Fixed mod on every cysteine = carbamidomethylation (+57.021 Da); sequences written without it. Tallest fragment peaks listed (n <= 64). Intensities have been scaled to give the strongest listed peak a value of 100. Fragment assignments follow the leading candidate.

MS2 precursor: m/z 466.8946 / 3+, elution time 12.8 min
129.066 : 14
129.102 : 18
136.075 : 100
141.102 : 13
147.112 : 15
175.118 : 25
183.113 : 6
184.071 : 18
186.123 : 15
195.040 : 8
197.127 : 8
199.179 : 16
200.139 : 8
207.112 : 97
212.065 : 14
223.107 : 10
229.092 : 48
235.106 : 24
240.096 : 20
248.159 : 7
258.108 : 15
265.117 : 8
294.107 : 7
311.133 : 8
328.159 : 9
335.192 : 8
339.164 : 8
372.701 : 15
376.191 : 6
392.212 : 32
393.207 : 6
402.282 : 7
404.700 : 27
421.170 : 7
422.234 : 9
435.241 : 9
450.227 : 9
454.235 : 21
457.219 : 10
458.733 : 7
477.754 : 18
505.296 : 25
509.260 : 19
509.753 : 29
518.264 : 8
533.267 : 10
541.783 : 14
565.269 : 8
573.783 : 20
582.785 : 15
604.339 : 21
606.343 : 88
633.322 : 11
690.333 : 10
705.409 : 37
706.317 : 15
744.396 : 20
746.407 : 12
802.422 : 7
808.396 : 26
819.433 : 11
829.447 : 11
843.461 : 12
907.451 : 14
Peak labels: 136.075 -> Imm-Y; 207.112 -> a2; 509.753 -> y9-NH3²⁺; 404.700 -> y7²⁺; 808.396 -> y7; 175.118 -> y1; 235.106 -> b2; 454.235 -> y8²⁺; 604.339 -> y5; 573.783 -> y10-H2O²⁺; 744.396 -> y7-CH4SO; 509.260 -> y9-H2O²⁺; 372.701 -> y7-CH4SO²⁺; 582.785 -> y10²⁺; 843.461 -> y8-CH4SO; 422.234 -> y8-CH4SO²⁺; 518.264 -> y9²⁺; 402.282 -> y3; 421.170 -> int YEQ; 376.191 -> y6²⁺
Call: AYEQVGM[Oxidation]SDVKR
ID confidence: 99%
Modified residues: oxidation on M7
Molecular formula: C58H95N17O21S
Precursor error: +0.8 ppm
Intensity explained: 43%
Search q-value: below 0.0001
Source protein: DnaJ homolog subfamily C member 2 (dnj-11, Q94216)
Residues: 152-163
Organism: Caenorhabditis elegans
Measured neutral mass: 1397.662 Da

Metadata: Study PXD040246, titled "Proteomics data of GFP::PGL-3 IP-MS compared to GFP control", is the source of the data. The sample is from Caenorhabditis elegans. Proteins were digested with trypsin. Tandem mass spectra were obtained on Orbitrap Exploris 480 by means of HCD fragmentation.